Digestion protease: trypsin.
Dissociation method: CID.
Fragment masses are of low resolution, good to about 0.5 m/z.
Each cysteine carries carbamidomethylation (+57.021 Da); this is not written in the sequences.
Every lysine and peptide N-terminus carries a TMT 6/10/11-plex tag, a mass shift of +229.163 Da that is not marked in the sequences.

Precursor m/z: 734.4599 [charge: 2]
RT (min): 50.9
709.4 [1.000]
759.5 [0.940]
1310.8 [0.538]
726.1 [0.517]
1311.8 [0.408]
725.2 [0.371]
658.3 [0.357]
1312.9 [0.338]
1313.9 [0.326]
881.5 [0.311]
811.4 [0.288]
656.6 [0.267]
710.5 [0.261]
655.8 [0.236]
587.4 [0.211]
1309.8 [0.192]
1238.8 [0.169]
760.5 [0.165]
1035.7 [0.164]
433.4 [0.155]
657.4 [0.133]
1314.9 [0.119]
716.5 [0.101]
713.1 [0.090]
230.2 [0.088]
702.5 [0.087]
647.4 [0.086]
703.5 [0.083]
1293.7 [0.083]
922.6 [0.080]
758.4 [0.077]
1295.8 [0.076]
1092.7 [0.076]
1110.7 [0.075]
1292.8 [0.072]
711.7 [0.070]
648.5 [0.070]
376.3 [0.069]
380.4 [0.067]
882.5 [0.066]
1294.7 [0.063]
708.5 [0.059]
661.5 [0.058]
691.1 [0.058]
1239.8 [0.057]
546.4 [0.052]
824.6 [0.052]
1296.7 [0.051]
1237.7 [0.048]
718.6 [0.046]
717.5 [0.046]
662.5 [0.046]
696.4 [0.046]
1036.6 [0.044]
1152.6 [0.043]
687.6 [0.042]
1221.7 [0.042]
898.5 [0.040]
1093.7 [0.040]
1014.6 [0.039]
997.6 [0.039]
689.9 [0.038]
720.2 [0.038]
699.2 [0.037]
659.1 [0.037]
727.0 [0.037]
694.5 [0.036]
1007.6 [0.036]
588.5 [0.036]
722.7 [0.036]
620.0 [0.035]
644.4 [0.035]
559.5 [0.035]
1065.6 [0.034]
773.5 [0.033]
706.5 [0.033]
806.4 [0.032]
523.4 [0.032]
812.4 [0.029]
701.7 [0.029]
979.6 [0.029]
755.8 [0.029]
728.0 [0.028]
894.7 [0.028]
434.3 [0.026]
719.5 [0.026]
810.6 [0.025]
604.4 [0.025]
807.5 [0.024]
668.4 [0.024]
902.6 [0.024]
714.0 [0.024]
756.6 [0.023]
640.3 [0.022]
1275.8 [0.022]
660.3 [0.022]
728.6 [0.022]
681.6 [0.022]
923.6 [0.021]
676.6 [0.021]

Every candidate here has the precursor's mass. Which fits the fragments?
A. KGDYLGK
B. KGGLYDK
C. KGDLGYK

Answer: A, KGDYLGK. Matched b and y ions per candidate: 12 for A, 8 for B and 9 for C.

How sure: 99%
Peak annotations:
m/z 376.3: y1
m/z 433.4: y2
m/z 434.3: y2+i
m/z 546.4: y3
m/z 559.5: a1
m/z 587.4: b1
m/z 588.5: b1+i
m/z 644.4: b2
m/z 709.4: y4
m/z 710.5: y4+i
m/z 725.2: parent-H2O²⁺
m/z 759.5: b3
m/z 760.5: b3+i
m/z 806.4: y5-H2O
m/z 824.6: y5
m/z 881.5: y6
m/z 882.5: y6+i
m/z 922.6: b4
m/z 923.6: b4+i
m/z 1007.6: a5
m/z 1035.7: b5
m/z 1036.6: b5+i
m/z 1092.7: b6
m/z 1093.7: b6+i